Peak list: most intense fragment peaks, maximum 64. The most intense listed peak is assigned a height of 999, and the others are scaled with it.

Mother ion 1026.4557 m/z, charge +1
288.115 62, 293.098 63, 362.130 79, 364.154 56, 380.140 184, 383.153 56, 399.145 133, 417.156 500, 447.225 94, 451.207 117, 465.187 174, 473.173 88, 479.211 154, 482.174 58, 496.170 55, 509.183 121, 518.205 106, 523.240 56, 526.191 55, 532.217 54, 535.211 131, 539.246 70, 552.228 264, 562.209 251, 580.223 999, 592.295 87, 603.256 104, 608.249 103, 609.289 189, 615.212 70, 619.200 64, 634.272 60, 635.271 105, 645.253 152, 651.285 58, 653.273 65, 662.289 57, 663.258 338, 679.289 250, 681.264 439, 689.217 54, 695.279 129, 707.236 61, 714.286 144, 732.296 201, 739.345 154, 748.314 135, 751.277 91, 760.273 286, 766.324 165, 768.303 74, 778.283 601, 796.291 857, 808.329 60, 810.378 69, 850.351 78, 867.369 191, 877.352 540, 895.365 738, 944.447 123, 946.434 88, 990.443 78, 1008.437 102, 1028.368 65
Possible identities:
- SEAEYTDVL (prob. 99%)
Modifications: none
Molecular formula: C44H67N9O19
Theoretical neutral mass: 1025.4553 Da
Cleavages seen: 7 of 8
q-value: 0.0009
From protein: Epidermal growth factor receptor kinase substrate 8-like protein 1 (EPS8L1, Q8TE68)
Residues: 312-320
Organism: Homo sapiens
Neutral mass: 1025.448 Da
Fragment ions:
288.115 62 = b3, 293.098 63 = ?, 362.130 79 = internal YTD-H2O, 364.154 56 = ?, 380.140 184 = internal YTD, 383.153 56 = ?, 399.145 133 = b4-H2O, 417.156 500 = b4, 447.225 94 = ?, 451.207 117 = ?, 465.187 174 = internal AEYT, 473.173 88 = ?, 479.211 154 = internal YTDV, 482.174 58 = ?, 496.170 55 = ?, 509.183 121 = internal EYTD, 518.205 106 = ?, 523.240 56 = ?, 526.191 55 = ?, 532.217 54 = ?, 535.211 131 = ?, 539.246 70 = ?, 552.228 264 = a5, 562.209 251 = b5-H2O, 580.223 999 = b5, 592.295 87 = y5-H2O, 603.256 104 = ?, 608.249 103 = ?, 609.289 189 = ?, 615.212 70 = ?, 619.200 64 = ?, 634.272 60 = ?, 635.271 105 = ?, 645.253 152 = ?, 651.285 58 = ?, 653.273 65 = a6, 662.289 57 = ?, 663.258 338 = b6-H2O, 679.289 250 = ?, 681.264 439 = b6, 689.217 54 = ?, 695.279 129 = ?, 707.236 61 = ?, 714.286 144 = ?, 732.296 201 = ?, 739.345 154 = y6, 748.314 135 = ?, 751.277 91 = ?, 760.273 286 = ?, 766.324 165 = ?, 768.303 74 = a7, 778.283 601 = b7-H2O, 796.291 857 = b7, 808.329 60 = ?, 810.378 69 = y7, 850.351 78 = ?, 867.369 191 = a8, 877.352 540 = b8-H2O, 895.365 738 = b8, 944.447 123 = ?, 946.434 88 = ?, 990.443 78 = ?, 1008.437 102 = parent-H2O, 1028.368 65 = ?

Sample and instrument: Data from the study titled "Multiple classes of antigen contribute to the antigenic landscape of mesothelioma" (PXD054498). The sample comes from Homo sapiens. Sample conditions: material: pleural effusion cells; clinical group: epithelioid malignant pleural mesothelioma; extract: HLA class I peptides (W6/32 immunoprecipitation). Prep note: protease digestion skipped. The data come from Bruker Daltonics timsTOF series.